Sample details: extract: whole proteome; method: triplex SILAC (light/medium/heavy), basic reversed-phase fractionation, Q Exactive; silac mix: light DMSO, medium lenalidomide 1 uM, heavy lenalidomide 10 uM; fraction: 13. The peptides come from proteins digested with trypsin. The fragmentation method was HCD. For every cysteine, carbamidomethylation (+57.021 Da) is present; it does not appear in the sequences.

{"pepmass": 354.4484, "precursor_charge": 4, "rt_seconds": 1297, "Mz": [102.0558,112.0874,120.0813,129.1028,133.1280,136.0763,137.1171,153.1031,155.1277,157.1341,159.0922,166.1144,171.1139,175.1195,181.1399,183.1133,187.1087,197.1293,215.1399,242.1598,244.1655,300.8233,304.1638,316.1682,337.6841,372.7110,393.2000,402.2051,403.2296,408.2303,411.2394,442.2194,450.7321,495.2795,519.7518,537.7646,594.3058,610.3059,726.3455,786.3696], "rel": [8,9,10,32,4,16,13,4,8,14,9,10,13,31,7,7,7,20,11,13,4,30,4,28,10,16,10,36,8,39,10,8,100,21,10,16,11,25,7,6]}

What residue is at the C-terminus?
Residue: arginine (R).

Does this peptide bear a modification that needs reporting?
No modifications to list.

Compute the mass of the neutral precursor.
(m/z − 1.00728) × 4 = 1413.764 Da.

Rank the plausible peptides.
VKLSSPERDVER
Assignment confidence: firm, 99%

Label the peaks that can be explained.
y7++ (450.7321) | y6++ (402.2051) | y1 (175.1195) | y7+++ (300.8233) | y9++ (537.7646) | y10++ (594.3058) | y5++ (337.6841) | y6-H2O++ (393.2000) | Imm-R-NH3 (112.0874) | Imm-E (102.0558) | y7-NH3++ (442.2194) | y3 (403.2296) | int PERDVE (726.3455) | y6-NH3 (786.3696) | y2 (304.1638)